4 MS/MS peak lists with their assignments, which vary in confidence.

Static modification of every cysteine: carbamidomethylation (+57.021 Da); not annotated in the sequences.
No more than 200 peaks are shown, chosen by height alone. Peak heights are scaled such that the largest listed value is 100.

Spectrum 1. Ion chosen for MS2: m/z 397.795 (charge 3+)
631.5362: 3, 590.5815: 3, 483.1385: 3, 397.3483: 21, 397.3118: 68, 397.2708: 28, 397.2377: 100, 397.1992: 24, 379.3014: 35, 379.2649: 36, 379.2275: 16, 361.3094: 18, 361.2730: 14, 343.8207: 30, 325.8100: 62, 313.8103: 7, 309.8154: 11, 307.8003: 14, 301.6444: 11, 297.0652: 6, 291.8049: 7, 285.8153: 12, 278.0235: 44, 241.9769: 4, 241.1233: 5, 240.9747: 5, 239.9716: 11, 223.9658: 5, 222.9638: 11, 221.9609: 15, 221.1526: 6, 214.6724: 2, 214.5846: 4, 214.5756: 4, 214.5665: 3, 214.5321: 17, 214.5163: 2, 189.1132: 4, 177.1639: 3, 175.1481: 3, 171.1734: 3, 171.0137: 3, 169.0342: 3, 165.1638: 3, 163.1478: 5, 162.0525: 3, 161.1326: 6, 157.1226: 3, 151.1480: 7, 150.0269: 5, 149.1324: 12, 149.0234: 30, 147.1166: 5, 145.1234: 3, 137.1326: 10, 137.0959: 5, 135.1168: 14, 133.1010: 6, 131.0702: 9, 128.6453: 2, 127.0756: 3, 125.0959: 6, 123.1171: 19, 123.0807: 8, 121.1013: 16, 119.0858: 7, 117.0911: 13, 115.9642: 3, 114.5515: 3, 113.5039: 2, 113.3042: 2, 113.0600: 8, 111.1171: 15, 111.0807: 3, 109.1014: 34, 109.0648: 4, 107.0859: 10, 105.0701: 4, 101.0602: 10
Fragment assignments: nothing assigned
Match: unknown

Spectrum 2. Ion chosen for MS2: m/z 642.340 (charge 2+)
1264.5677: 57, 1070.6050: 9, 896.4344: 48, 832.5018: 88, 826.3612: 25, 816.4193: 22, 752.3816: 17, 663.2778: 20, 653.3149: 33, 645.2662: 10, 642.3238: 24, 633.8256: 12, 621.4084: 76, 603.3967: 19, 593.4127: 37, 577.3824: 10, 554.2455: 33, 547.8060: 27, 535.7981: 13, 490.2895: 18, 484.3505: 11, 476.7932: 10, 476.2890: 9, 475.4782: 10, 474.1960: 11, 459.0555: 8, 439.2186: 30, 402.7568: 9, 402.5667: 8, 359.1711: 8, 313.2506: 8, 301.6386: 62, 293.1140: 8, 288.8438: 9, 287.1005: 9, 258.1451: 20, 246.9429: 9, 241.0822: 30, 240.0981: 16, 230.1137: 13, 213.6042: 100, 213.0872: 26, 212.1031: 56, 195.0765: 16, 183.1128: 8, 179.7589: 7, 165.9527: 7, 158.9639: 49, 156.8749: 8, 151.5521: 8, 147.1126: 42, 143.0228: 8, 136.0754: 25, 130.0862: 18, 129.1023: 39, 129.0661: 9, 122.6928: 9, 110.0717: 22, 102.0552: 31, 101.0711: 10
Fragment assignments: nothing assigned
Match: none found

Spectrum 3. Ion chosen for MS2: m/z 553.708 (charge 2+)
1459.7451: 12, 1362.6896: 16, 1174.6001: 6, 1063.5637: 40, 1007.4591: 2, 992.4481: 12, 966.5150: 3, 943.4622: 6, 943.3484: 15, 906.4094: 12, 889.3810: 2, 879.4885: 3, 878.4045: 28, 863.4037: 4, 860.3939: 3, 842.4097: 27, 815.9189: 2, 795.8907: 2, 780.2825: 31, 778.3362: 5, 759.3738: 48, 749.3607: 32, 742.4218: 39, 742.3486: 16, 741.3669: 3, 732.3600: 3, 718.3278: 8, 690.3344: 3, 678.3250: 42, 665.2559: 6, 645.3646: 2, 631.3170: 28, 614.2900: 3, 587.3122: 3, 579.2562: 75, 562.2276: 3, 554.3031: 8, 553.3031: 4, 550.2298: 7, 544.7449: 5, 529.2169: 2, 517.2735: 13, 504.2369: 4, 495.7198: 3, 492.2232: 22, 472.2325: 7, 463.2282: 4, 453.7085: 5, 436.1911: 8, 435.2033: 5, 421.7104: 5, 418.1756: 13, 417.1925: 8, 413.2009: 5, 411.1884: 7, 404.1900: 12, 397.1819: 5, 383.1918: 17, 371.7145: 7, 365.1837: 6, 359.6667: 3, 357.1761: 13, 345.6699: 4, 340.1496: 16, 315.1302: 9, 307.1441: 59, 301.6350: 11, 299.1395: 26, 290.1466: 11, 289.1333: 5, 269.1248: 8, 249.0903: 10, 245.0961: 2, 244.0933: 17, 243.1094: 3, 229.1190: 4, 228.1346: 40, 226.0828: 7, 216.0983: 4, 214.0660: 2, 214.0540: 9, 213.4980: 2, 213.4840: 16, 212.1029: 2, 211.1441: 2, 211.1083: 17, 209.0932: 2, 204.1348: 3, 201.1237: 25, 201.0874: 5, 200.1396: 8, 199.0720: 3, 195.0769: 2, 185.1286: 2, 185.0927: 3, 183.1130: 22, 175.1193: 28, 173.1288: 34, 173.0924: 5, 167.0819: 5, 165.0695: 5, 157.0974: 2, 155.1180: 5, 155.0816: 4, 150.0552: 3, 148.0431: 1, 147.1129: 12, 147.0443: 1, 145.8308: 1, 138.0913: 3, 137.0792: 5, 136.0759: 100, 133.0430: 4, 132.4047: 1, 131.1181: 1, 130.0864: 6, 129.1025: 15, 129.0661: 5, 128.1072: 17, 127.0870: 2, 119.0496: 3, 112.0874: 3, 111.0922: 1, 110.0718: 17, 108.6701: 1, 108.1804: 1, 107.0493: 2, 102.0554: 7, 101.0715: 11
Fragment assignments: 147.11 [y1]; 307.14 [y2]; 435.20 [y3]; 550.23 [y4]; 665.26 [y5]; 780.28 [y6]; 943.35 [y7]; 129.10 [y1-H2O]; 130.09 [y1-NH3]; 289.13 [y2-H2O]; 417.19 [y3-H2O]; 418.18 [y3-NH3]; 299.14 [a2]; 101.07 [Imm-Q]; 133.04 [Imm-C(cam)]; 136.08 [Imm-Y]; 137.08 [Imm-Y M+1]
Match: YYDDDQCK (0.99)
From protein: coagulation factor Xa (f10.L, Q6PAG2)

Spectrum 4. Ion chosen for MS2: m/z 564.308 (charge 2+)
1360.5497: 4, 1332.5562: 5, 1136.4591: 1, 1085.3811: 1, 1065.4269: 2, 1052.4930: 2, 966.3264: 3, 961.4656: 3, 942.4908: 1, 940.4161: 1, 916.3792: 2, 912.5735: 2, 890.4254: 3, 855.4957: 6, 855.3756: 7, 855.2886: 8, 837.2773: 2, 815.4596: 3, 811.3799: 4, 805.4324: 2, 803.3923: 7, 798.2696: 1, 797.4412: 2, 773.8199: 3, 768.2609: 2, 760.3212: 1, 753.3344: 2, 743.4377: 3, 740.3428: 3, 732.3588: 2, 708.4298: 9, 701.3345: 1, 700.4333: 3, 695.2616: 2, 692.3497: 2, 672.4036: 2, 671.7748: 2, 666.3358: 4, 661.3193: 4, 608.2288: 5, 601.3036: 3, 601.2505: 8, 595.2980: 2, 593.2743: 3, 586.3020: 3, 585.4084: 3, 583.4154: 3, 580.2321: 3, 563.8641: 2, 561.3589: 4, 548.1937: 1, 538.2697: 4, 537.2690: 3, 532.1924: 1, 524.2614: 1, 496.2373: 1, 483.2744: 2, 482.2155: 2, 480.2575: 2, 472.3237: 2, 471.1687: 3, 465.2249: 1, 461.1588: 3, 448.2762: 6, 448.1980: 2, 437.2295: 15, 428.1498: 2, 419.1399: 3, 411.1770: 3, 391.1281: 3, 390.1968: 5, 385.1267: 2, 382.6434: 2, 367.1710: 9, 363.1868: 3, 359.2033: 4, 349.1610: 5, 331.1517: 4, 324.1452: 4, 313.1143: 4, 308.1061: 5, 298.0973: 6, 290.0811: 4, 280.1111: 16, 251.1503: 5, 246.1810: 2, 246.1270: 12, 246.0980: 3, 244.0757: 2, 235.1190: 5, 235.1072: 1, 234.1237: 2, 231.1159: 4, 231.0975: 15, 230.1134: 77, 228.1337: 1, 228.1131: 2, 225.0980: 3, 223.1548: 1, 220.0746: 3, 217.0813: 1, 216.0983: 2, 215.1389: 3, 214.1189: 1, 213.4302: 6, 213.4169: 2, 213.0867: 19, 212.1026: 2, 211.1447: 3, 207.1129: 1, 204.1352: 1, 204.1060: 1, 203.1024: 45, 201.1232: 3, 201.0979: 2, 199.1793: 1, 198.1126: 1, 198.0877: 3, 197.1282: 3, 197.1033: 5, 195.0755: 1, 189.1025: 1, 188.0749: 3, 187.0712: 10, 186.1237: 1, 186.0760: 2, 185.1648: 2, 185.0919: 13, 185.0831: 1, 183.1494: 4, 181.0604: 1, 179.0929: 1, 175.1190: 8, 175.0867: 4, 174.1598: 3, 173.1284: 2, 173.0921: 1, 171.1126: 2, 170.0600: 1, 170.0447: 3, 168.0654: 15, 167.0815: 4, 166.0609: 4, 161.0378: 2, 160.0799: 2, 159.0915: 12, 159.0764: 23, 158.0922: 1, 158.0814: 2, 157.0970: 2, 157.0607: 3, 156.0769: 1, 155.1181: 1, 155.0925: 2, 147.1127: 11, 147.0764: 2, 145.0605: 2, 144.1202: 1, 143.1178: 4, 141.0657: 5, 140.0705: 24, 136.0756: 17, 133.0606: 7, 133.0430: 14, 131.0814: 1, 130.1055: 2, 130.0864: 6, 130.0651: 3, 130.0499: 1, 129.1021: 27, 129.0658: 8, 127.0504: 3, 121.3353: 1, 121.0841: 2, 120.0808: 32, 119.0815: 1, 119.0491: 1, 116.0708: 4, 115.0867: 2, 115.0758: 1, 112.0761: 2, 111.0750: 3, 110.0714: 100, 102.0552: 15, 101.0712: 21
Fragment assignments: nothing assigned
Match: none found

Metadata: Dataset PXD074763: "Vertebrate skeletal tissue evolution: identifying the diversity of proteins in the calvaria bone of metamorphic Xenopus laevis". Organism: Xenopus laevis. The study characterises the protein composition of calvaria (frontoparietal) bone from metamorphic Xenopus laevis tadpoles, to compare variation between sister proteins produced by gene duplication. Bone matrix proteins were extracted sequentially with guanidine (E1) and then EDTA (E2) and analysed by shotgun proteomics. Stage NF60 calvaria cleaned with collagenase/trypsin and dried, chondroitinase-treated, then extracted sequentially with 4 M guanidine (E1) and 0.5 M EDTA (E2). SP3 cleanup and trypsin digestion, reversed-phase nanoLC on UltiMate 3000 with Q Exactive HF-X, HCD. The digesting enzyme was trypsin. MS used: Q Exactive HF-X. Fragment m/z values are singly charged equivalents where a charge could be assigned, and as recorded otherwise.